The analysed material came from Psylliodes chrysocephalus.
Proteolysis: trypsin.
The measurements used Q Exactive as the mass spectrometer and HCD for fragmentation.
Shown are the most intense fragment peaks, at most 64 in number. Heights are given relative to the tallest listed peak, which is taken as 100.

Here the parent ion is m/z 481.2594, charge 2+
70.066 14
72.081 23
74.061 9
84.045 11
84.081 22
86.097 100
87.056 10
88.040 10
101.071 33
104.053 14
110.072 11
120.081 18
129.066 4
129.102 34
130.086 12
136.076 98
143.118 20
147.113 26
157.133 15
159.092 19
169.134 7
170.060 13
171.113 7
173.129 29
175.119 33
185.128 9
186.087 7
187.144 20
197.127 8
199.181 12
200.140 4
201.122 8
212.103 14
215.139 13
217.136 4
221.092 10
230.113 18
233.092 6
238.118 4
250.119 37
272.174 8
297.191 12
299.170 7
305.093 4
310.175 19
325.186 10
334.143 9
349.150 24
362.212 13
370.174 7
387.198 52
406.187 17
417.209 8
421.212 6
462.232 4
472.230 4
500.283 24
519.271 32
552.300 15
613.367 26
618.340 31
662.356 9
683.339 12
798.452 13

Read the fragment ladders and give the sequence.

The precursor's neutral mass is 960.504 Da, given m/z 481.2594 and charge 2+.

y ladder, starting at 19.018 for water plus a proton, read from the C-terminus:
y1 175.119: +156.101 = R
y3 387.198: +212.079 = possibly D + P
y4 500.283: +113.085 = L/I
y5 613.367: +113.084 = L/I
y7 798.452: +185.085 = possibly A + N, or G + Q
Last y ion to MH+: 163.06 = Y

Here is the b series, read from the N-terminus and starting from a proton (1.007):
b2 221.092: +220.085 = possibly G + Y
b3 349.150: +128.058 = Q
b4 462.232: +113.082 = L/I

Joining the ladders at b 221.092 and y 798.452: 57.03 = G

So far the sequence reads YGQLL[212.079 Da]R, with masses in place of the unread parts. I and L are not distinguished.

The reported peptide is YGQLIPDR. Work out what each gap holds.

212.079 Da is PD, whose residues add up to 212.080.
Whole peptide: calculated 960.503 Da, measured 960.504.

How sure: confident, 99%
Fragment annotation: 175.119 [y1] | 387.198 [y3] | 500.283 [y4] | 613.367 [y5] | 798.452 [y7] | 221.092 [b2] | 349.150 [b3] | 462.232 [b4] | 370.174 [y3-NH3] | 362.212 [y6-H2O++] | 299.170 [int. GQL] | 70.066 [imm. P] | 84.045 [imm. Q-NH3] | 86.097 [imm. L/I] | 88.040 [imm. D] | 101.071 [imm. Q] | 136.076 [imm. Y]